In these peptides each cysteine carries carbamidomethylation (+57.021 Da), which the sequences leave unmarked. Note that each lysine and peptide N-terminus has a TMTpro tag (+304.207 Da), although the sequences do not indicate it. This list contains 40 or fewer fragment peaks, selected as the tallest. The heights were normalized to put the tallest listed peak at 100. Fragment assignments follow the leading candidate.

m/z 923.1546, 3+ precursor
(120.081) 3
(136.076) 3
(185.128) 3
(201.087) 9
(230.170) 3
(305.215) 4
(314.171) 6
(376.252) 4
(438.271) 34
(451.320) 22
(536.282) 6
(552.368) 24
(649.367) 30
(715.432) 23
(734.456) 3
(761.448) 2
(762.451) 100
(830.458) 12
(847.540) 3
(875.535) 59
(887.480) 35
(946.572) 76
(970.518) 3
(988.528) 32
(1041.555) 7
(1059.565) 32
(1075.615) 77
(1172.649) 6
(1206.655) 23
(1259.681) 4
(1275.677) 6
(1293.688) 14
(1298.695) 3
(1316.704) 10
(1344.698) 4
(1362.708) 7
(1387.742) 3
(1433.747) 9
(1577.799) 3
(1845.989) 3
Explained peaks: 451.320 is y1 +K, 552.368 is y2 +T, 715.432 is y3 +Y, 830.458 is y4 +D, 887.480 is y5 +G, 988.528 is y6 +T, 1059.565 is y7 +A, 1172.649 is y8 +L, 1259.681 is y9 +S, 1316.704 is y10 +G, 1387.742 is y11 +A, 376.252 is b1 +A, 536.282 is b2 +C, 649.367 is b3 +L, 762.451 is b4 +L, 875.535 is b5 +I, 946.572 is b6 +A, 1075.615 is b7 +E, 1206.655 is b8 +M, 1293.688 is b9 +S, 970.518 is y6-H2O, 1041.555 is y7-H2O, 1298.695 is y10-H2O, 1275.677 is b9-H2O, 1362.708 is b10-H2O, 1433.747 is b11-H2O, 1577.799 is b13-H2O, 734.456 is a4, 847.540 is a5, 185.128 is internal IA, 201.087 is internal AE, 314.171 is internal IAE, 136.076 is immonium Y, 305.215 is whole tag
Sequences that fit: {"ACLLIAEMSSAGSLATGDYTK": "secure"}
Modifications: only the fixed ones
Formula: C107[13C]14H201N25[15N]4O39S2
Monoisotopic mass: 2766.4429 Da
Mass error: -0.3 ppm
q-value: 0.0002
Measured neutral mass: 2766.442 Da

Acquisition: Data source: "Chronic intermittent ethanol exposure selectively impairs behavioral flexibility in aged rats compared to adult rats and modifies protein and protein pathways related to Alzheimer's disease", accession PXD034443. Origin (species): Rattus norvegicus. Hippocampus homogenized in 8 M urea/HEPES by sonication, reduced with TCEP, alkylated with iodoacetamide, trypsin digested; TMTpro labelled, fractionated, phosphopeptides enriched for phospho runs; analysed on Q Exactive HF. Protein digestion was performed with trypsin. Recorded on Q Exactive HF.